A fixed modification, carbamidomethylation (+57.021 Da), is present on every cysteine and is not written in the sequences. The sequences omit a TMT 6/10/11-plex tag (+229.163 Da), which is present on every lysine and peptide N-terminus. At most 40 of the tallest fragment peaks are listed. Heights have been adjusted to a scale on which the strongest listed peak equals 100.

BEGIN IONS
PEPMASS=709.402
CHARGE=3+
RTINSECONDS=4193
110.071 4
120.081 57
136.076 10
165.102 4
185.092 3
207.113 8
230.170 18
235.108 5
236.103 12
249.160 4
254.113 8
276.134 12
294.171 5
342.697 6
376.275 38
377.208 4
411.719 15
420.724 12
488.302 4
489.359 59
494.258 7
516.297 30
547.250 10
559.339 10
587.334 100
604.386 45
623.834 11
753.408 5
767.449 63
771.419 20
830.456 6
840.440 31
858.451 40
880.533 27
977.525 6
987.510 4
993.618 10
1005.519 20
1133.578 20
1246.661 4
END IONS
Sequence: ASQAPSSFQLLYDLK (near certain)
Modifications: only the fixed ones
Molecular formula: C92[13C]8H158N20[15N]2O28
Theoretical neutral mass: 2125.1825 Da
Share of listed intensity explained: 88%
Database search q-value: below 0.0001
Source protein: C-1-tetrahydrofolate synthase, cytoplasmic (Mthfd1, Q922D8)
Precursor neutral mass: 2125.184 Da
Order not fixed by the main ion series: A1-Q3, P5-S6
Assignments: 120.081 -> F immonium, 136.076 -> Y immonium, 185.092 -> int. PS, 207.113 -> int. SF-CO, 230.170 -> tag ion, 235.108 -> int. SF, 276.134 -> int. FQ, 376.275 -> y1, 488.302 -> a3, 489.359 -> y2, 516.297 -> b3, 547.250 -> int. PSSFQ, 559.339 -> a4, 587.334 -> b4, 604.386 -> y3, 753.408 -> b6-H2O, 767.449 -> y4, 771.419 -> b6, 830.456 -> a7, 840.440 -> b7-H2O, 858.451 -> b7, 880.533 -> y5, 977.525 -> a8, 987.510 -> b8-H2O, 993.618 -> y6, 1005.519 -> b8, 1133.578 -> b9, 1246.661 -> b10

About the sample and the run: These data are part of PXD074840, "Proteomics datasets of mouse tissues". The sample analysed here came from Mus musculus. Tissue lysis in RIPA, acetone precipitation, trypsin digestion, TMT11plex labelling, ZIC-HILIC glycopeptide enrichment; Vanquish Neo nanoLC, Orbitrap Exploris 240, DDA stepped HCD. Experimental condition: strain: C57BL/6N; sex: male and female mixed in TMT set. The digestion used trypsin. The instrument was Orbitrap Exploris 240, and the fragmentation method was HCD.